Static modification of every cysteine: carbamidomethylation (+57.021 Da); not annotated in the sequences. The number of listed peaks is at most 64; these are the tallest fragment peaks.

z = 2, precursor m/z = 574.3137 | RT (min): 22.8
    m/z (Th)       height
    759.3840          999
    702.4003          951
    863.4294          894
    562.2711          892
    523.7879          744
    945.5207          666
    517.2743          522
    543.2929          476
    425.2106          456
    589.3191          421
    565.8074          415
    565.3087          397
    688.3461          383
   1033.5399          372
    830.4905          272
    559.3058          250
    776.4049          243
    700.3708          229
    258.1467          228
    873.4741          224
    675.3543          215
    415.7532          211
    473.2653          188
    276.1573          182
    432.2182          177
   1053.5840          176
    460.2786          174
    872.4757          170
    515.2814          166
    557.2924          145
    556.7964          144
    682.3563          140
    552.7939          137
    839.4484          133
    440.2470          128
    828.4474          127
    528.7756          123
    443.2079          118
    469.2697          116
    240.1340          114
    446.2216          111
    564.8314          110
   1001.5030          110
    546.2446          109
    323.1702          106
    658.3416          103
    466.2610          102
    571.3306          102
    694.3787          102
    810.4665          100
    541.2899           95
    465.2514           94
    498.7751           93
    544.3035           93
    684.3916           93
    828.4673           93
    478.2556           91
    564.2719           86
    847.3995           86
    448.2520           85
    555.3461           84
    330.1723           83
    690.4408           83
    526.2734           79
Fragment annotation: 258.1467 y2-18 | 276.1573 y2 | 415.7532 y7^2 | 446.2216 b4 | 460.2786 y4 | 473.2653 y8^2 | 515.2814 y9-17^2 | 523.7879 y9^2 | 541.2899 b5-18 | 559.3058 b5 | 565.3087 p-18^2 | 565.8074 p-17^2 | 589.3191 y5 | 684.3916 y6-18 | 688.3461 b6 | 702.4003 y6 | 759.3840 b7 | 830.4905 y7 | 872.4757 b8 | 945.5207 y8 | 1001.5030 b9
Proposed peptides:
1) TTDKIEAIEK	99%
Modifications: none
Molecular formula: C49H86N12O19
Calculated monoisotopic mass: 1146.6132 Da
Bond coverage: 9 of 9
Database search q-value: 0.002
Observed mass: 1146.613 Da
Termini: one end was not made by the enzyme
Order not fixed by the main ion series: none

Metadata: The sample was prepared from Flavobacterium sp. F52. The sample: material: whole cells; medium: minimal A medium with glucose. The protease used was trypsin. The mass spectrometer was Orbitrap Fusion.